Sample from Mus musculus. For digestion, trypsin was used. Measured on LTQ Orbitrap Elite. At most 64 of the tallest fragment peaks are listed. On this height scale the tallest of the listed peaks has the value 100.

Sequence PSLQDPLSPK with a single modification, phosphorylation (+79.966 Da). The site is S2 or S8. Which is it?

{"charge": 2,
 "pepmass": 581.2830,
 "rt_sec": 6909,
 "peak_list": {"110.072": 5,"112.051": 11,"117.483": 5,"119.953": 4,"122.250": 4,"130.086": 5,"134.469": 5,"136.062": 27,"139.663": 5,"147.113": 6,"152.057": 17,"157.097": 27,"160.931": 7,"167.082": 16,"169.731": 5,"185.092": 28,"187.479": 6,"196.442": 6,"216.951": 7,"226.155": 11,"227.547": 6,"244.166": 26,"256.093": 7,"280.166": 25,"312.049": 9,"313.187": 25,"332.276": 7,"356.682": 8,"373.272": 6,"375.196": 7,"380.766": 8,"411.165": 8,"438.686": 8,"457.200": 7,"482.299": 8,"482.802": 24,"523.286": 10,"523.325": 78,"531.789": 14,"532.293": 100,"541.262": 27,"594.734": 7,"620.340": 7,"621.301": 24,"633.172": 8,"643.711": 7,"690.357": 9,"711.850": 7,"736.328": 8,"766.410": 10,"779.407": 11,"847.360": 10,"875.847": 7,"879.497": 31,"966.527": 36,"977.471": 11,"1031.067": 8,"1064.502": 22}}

It is S8, and not S2, that fits b2+ at 185.092, b5+ at 541.262 and y5+ at 621.301. The modification resides on S8; written in full, PSLQDPLS(+79.97)PK.

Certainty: 99%
What each peak is: [(130.086, "y1-NH3+"), (147.113, "y1+"), (157.097, "a2+"), (167.082, "b2-H2O+"), (185.092, "b2+"), (226.155, "y2-H2O+"), (244.166, "y2+"), (280.166, "b3-H2O+"), (313.187, "y3-H3PO4+"), (411.165, "y3+"), (523.325, "y5-H3PO4+"), (532.293, "parent-H3PO4++"), (541.262, "b5+"), (621.301, "y5+"), (736.328, "y6+"), (766.410, "y7-H3PO4+"), (847.360, "y7-NH3+"), (879.497, "y8-H3PO4+"), (966.527, "y9-H3PO4+"), (977.471, "y8+"), (1064.502, "y9+")]